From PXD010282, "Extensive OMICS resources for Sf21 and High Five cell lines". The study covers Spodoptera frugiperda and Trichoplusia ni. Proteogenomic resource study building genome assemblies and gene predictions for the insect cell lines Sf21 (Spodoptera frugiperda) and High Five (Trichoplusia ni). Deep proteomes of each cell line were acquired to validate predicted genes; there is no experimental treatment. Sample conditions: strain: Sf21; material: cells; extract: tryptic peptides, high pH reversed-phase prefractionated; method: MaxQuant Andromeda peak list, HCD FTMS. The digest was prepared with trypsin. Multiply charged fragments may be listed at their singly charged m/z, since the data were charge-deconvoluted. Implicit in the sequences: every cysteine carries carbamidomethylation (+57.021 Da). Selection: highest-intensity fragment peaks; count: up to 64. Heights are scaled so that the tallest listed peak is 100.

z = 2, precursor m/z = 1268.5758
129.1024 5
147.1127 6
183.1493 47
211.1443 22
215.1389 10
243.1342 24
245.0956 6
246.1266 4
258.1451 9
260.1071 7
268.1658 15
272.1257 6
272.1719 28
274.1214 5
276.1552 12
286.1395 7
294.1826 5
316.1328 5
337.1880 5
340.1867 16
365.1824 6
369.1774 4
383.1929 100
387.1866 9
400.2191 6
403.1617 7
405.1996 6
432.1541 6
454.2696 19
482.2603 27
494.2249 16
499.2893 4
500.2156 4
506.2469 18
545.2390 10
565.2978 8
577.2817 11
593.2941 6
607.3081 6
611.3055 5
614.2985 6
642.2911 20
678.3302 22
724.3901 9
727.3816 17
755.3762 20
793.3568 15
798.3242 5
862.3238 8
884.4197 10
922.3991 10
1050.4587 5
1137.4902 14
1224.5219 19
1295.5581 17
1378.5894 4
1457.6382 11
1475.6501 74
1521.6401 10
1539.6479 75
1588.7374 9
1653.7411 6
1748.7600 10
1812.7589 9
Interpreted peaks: 129.1024: y1-H2O | 147.1127: y1 | 215.1389: a2 | 243.1342: b2 | 258.1451: y2-H2O | 268.1658: int PIG | 272.1257: int GDV | 276.1552: y2 | 286.1395: int IGD | 316.1328: int PM(ox)A | 340.1867: b3 | 383.1929: int PIGD | 387.1866: y3-H2O | 403.1617: int PM(ox)AS | 405.1996: y3 | 432.1541: int GDVC | 482.2603: int PIGDV | 506.2469: y4 | 577.2817: y5 | 607.3081: b6-H2O | 642.2911: int PIGDVC | 678.3302: y6 | 724.3901: b7 | 793.3568: y7 | 884.4197: b8 | 922.3991: y8 | 1050.4587: y9 | 1137.4902: y10 | 1224.5219: y11 | 1295.5581: y12 | 1378.5894: y13-CH4SO | 1475.6501: y14-CH4SO | 1521.6401: y14-H2O | 1539.6479: y14 | 1588.7374: y15-CH4SO | 1748.7600: y16-CH4SO | 1812.7589: y16
Peptide matches:
1) IEPIGDVCLPM(ox)ASSQEDTATEEK (very high, 99%)
PTMs: oxidation on M11; Precursor mass error: +0.6 ppm; Share of listed intensity explained: 69%; Backbone bonds with an ion: 17 of 22; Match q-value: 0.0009; Observed mass: 2535.137 Da